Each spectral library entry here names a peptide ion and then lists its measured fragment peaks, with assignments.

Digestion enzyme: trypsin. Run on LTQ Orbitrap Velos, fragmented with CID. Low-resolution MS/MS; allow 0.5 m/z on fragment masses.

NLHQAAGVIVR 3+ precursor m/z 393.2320
387.23, 100 (y3)
543.35, 72 (y5)
382.12, 52
318.18, 45 (b6^2)
309.55, 36
537.44, 32
274.13, 31 (y2)
415.23, 30
475.87, 29 (y9^2)
304.13, 25
373.56, 25
378.78, 21
452.82, 20 (b9^2)
692.45, 20 (b7)
384.08, 18
358.18, 17
272.18, 17 (y5^2)
508.30, 17
635.33, 17 (b6)
382.88, 15
301.13, 15
243.87, 14 (y4^2)
337.97, 13
486.35, 13 (y4)
791.41, 12 (b8)
194.14, 12 (y3^2)
282.65, 12 (b5^2)
544.36, 11 (y5 isotope)
559.35, 11
346.75, 10 (b7^2)
375.17, 10
532.42, 9 (y10^2)
365.09, 9 (b3)
384.87, 9
295.66, 9
564.38, 9 (b5)
310.17, 8
350.12, 8
388.22, 8 (y3 isotope)
636.33, 7 (b6 isotope)
307.83, 6 (y6^2)
614.42, 6 (y6)
175.11, 6 (y1)
406.55, 6
374.27, 6
542.29, 6
200.08, 5
322.24, 5
268.53, 4
338.74, 4
157.04, 4
376.10, 4
675.39, 4
199.15, 4
227.11, 4
352.21, 4
438.65, 4
287.23, 4
372.17, 4
341.18, 4
693.37, 4 (b7 isotope)
228.13, 4
381.19, 4
129.02, 3
329.42, 3
265.80, 3
349.12, 3
275.09, 3
444.26, 3
379.71, 3
357.13, 3
792.40, 2 (b8 isotope)
136.00, 2
345.10, 2
370.36, 2
502.56, 2
323.86, 2
333.21, 2
419.18, 2
464.12, 2
311.31, 2
343.73, 2
330.22, 2
522.26, 2
565.32, 2 (b5 isotope)
615.39, 2 (y6 isotope)
359.09, 2
539.53, 2
191.06, 2
467.24, 2
351.03, 2
547.37, 2
487.43, 2 (y4 isotope)
261.00, 2
480.74, 2
459.15, 2
288.31, 2
472.68, 2
521.38, 2
618.36, 2
ID confidence: high, 99%

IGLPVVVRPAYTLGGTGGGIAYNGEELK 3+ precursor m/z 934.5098
834.51, 100 (b8)
923.33, 93 (y8)
1260.07, 44 (y25^2)
975.85, 39 (b21^2)
852.48, 39 (y7)
924.60, 33
1207.60, 33 (y12)
883.66, 28 (b19^2)
1400.79, 24
1328.78, 21
1093.66, 19 (y10)
1057.41, 19 (b22^2)
689.39, 18 (y6)
1114.40, 16 (b23^2)
798.35, 16 (b16^2)
1251.03, 15
1401.73, 15
1271.87, 14 (b26^2)
1150.67, 14 (y11)
1260.82, 14
840.42, 14 (y25^3)
1036.66, 14 (y9)
1112.10, 13 (y22^2)
789.21, 13 (b16-H2O^2)
966.94, 13
976.64, 12
875.24, 12
1208.67, 12 (y12 isotope)
914.42, 12
853.46, 11 (y7 isotope)
917.44, 11
1161.96, 11 (y23^2)
817.92, 10
835.48, 10 (b8 isotope)
984.83, 10 (y20^2 or b10-H2O)
854.92, 10 (b18^2)
855.63, 10
1112.90, 9
1151.66, 9 (y11 isotope)
846.29, 8
691.24, 8
1422.82, 8 (y15)
799.17, 8
1152.79, 8
1251.73, 8
916.69, 7
690.42, 7 (y6 isotope)
1404.68, 7
783.92, 7
826.43, 7
1058.32, 7
1063.37, 7
1094.68, 7 (y10 isotope)
874.48, 7
784.93, 6
841.63, 6
827.25, 6
1037.61, 6 (y9 isotope)
925.61, 6
713.45, 6
890.73, 6
1048.10, 6
1437.01, 5 (b14)
1423.80, 5 (y15 isotope)
1402.78, 5
742.14, 5
1062.53, 5
747.80, 5
905.78, 5
1053.71, 5
575.39, 5 (y5)
1379.97, 5 (b13)
882.11, 5
915.88, 5
1209.78, 4
1153.93, 4
1437.98, 4 (b14 isotope)
1046.90, 4
865.98, 4
1165.94, 4
1115.34, 4
985.66, 4
876.45, 4
702.74, 4
1103.21, 4
683.55, 4 (y14^2)
1187.00, 4
1096.70, 4
842.55, 4
1048.86, 4
1045.70, 4
551.39, 4
712.15, 4
1001.06, 4
775.84, 4
732.81, 4
961.99, 4
1035.67, 4
750.80, 4
656.85, 4
ID confidence: high, 99%

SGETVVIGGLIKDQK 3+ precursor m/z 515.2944
636.09, 100 (y12^2)
536.03, 79 (y10^2)
700.67, 55 (y13^2)
585.58, 41 (y11^2)
626.61, 32 (b13-H2O^2)
486.52, 23 (y9^2 or y14^3)
691.66, 19 (y13-H2O^2)
729.19, 17 (y14^2)
503.50, 15
429.84, 14 (y8^2)
456.27, 13 (b5-H2O)
474.25, 10 (b5)
720.20, 10 (y14-H2O^2)
275.18, 8 (y2)
274.12, 5 (b3)
686.54, 5
258.14, 5 (y2-NH3)
461.47, 5
455.43, 5
636.98, 4
375.14, 4 (b4)
796.59, 4
480.56, 4
497.45, 4
457.27, 3
257.22, 3 (y2-H2O)
573.35, 3 (b6)
357.32, 3
617.67, 3
555.50, 3
701.59, 3
467.50, 2
506.65, 2
537.00, 2
411.31, 2
697.44, 2
498.39, 2
858.69, 2
504.11, 2
446.34, 2
584.56, 2
401.40, 2
668.29, 2
496.30, 2
438.34, 1
408.05, 1
231.14, 1
586.43, 1
682.80, 1
797.63, 1
494.90, 1
996.69, 1
524.43, 1
692.51, 1
627.41, 1
698.82, 1
859.69, 1
505.72, 1
574.36, 1 (b6 isotope)
479.57, 1
649.68, 1
475.26, 1 (b5 isotope)
487.60, 1
634.20, 1
428.28, 1
ID confidence: high, 99%

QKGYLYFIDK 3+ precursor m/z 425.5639
522.36, 100 (y4)
363.29, 65
629.55, 57
407.19, 45
343.30, 43 (y5^2)
377.31, 43 (b6^2)
685.42, 36 (y5)
354.44, 30
375.28, 28 (y3)
261.77, 28 (y4^2)
281.60, 22
272.79, 20
523.37, 18 (y4 isotope)
573.41, 18
295.66, 17 (b5^2)
590.37, 17 (b5)
368.45, 12 (b6-H2O^2)
436.87, 11
450.92, 11 (b7^2)
408.23, 10
686.45, 10 (y5 isotope)
416.40, 9
367.19, 8
389.11, 7
365.24, 7
337.20, 7
736.43, 7
327.18, 7
340.80, 7
753.44, 7 (b6)
299.19, 6
516.35, 6
622.45, 6
413.63, 6
323.16, 6
572.25, 6
260.20, 6
555.70, 6
589.28, 6
397.19, 6
136.05, 6 (imm(Y))
379.21, 5
286.73, 5
460.29, 5
355.29, 5
376.32, 5 (y3 isotope)
311.06, 5
381.21, 5
213.14, 5
574.32, 5
507.43, 4
353.22, 4
556.47, 4
442.11, 4
282.23, 4
399.91, 4
737.38, 4
415.59, 4
564.82, 4
477.27, 3 (b4)
509.72, 3
334.28, 3
459.39, 3
591.40, 3 (b5 isotope)
545.47, 3
410.57, 3
398.42, 3
623.40, 3
382.25, 3
259.00, 3
419.69, 3
267.12, 3
361.30, 3
640.41, 3
524.45, 2
335.24, 2
621.44, 2
319.21, 2
484.58, 2
506.56, 2
371.39, 2
351.24, 2
277.13, 2
369.37, 2
293.18, 2
233.14, 2
630.42, 2
346.19, 2
565.47, 2
366.11, 2
409.20, 2
283.14, 2
364.33, 2
279.15, 2
442.91, 2
325.20, 2
754.48, 2 (b6 isotope)
498.64, 2
414.33, 2
347.15, 2
ID confidence: high, 99%

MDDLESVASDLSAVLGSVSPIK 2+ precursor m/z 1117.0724
1099.69, 100
1372.82, 78 (y14)
1444.76, 74 (y15 isotope)
1443.90, 68 (y15)
1373.94, 62 (y14 isotope)
1433.85, 55 (b14)
687.45, 48 (y7)
800.63, 44 (y8)
1630.04, 37 (y17)
1102.46, 36
1100.85, 36
1079.65, 35
1630.94, 34 (y17 isotope)
1285.79, 34 (y13)
1057.63, 31 (y11)
1035.52, 29 (a10)
1547.39, 29
1772.88, 28
1876.93, 26 (b19)
970.77, 25 (y10)
1081.50, 23
1425.92, 23
1074.75, 23
1058.65, 23 (y11 isotope)
971.91, 23
1097.19, 22
1286.87, 21 (y13 isotope)
1307.54, 21
1290.42, 19
1007.72, 19
1691.88, 19
1298.46, 19
900.72, 19
1077.55, 19
1091.00, 18
1171.82, 18
1264.66, 18
1265.43, 18
922.31, 18
861.41, 17 (b8)
1098.21, 17
1415.85, 16
1222.03, 16
801.63, 16 (y8 isotope)
1087.47, 15
1333.15, 15
1384.22, 15
1281.73, 15
688.38, 14 (y7 isotope)
1104.56, 14
1170.87, 13 (y12)
892.02, 13
957.70, 13
1545.84, 13
1239.38, 13
444.67, 12
1365.18, 12
1563.59, 11
1388.66, 11
670.18, 11
1095.67, 11
745.35, 11
825.49, 11
1544.81, 11
790.54, 11 (b7)
877.22, 11
1085.69, 10
992.43, 10
970.10, 10
907.18, 10
1071.49, 10
843.39, 10 (b8-H2O)
543.90, 10
986.06, 10
1528.59, 10
1092.75, 10
1487.87, 10
1575.78, 10 (a16)
927.37, 9
1065.51, 9
1045.52, 9 (b10-H2O)
1108.67, 9
953.69, 9
1086.32, 9
1409.79, 9
1380.71, 9
931.68, 9
1317.68, 9
1504.90, 9
1543.81, 9
530.00, 9
1310.84, 9
1891.99, 9
655.42, 9
1383.60, 9
626.44, 8
1028.31, 8
1170.13, 8
1841.91, 8
641.51, 8
ID confidence: fairly high, 90%

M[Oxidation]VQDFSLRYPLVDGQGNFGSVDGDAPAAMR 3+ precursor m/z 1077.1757
1059.58, 100
1060.52, 73
1042.66, 47 (b18^2)
1146.57, 43 (y12)
903.41, 40 (y9)
1156.59, 33 (b9)
1037.75, 32 (y21^2)
1197.29, 30 (y23^2)
1297.29, 30 (y25^2)
1155.77, 26
1428.78, 25
1157.54, 25 (b9 isotope)
1343.08, 25 (b25^2)
1119.26, 24 (y22^2)
1033.55, 24 (b18-H2O^2)
993.33, 24
1371.24, 23
862.47, 22
1465.83, 21 (b12)
545.17, 20
904.46, 19 (y9 isotope)
1164.31, 19 (b21^2)
616.38, 18 (y6)
617.30, 18
518.34, 18
1366.69, 18 (b11)
1038.79, 17
1493.08, 17
932.81, 16 (y19^2)
976.52, 16 (b8-NH3)
883.47, 16
1165.19, 15
913.43, 15
1045.74, 15
931.37, 15
1533.02, 15
1049.97, 14
875.38, 14
1002.02, 14
1253.66, 14 (b10 or y24^2)
1147.48, 14 (y12 isotope)
1308.30, 14
874.29, 13
1580.79, 13 (b13)
1466.86, 13 (b12 isotope)
1063.15, 12
896.57, 12
1089.56, 12 (y11)
998.68, 12
1343.97, 12
788.47, 12 (y8)
1462.81, 12 (b28^2)
1581.96, 11 (b13 isotope)
731.34, 11 (y7)
1408.60, 11
1303.78, 11
1003.01, 11
969.76, 11
1464.67, 11 (y15)
704.49, 11 (y14^2)
1034.68, 10
864.44, 9
1065.80, 9
1056.07, 9
1041.62, 9
895.50, 9
930.40, 9
1132.15, 9
761.48, 9
829.40, 9
1764.76, 9 (y18)
1189.48, 8
800.49, 8
1114.83, 8 (b20^2)
1275.93, 8
733.50, 8
1346.90, 8
1334.69, 8
1294.59, 8
1120.00, 8
1254.62, 8
586.18, 8
1061.95, 8
938.25, 8
1029.87, 8
995.72, 8
1419.81, 8
1203.41, 8
1317.61, 8
1106.99, 8
1392.86, 8
1300.24, 8
1105.49, 8 (b20-H2O^2)
1065.01, 8
1484.62, 8
596.07, 7
985.47, 7 (y10-NH3)
1092.68, 7
1215.88, 7
877.54, 7
ID confidence: high, 99%